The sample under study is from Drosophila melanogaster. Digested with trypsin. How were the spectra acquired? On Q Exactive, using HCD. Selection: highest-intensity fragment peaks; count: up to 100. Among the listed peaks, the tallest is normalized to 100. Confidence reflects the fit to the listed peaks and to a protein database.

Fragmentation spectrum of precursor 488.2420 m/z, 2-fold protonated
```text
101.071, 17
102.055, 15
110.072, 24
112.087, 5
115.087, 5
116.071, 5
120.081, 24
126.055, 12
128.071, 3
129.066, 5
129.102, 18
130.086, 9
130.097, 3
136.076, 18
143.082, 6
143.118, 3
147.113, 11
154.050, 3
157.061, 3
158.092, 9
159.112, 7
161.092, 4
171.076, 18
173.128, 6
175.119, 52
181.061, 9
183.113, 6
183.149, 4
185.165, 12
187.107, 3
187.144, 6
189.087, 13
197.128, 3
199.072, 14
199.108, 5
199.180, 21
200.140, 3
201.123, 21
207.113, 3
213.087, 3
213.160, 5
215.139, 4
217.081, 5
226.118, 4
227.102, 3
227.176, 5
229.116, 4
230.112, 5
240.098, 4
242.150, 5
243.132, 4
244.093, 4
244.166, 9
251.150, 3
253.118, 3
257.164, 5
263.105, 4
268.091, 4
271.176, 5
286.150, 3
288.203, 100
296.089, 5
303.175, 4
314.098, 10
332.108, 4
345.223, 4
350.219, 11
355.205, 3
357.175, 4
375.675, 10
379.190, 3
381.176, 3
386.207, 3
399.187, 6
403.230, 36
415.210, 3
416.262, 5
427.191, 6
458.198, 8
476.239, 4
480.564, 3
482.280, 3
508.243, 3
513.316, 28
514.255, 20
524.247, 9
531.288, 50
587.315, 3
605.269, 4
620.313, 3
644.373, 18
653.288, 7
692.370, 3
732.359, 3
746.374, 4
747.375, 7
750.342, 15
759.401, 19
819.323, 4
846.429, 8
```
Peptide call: ESDLQDLR, probability 99%
PTMs: none
Elemental formula: C39H66N12O17
Monoisotopic mass: 974.4669 Da
Precursor neutral mass: 974.469 Da
Peak identities: 101.07 -> imm. Q; 102.06 -> a1; 112.09 -> imm. R-17; 158.09 -> y1-17; 175.12 -> y1; 189.09 -> a2; 199.07 -> b2-18; 201.12 -> int(DL-28); 217.08 -> b2; 229.12 -> int(DL); 242.15 -> int(LQ); 244.09 -> int(QD); 271.18 -> y2-17; 288.20 -> y2; 314.10 -> b3-18; 332.11 -> b3; 357.18 -> int(DLQ); 386.21 -> y3-17; 403.23 -> y3; 415.21 -> y7-17^2; 531.29 -> y4; 644.37 -> y5; 759.40 -> y6; 846.43 -> y7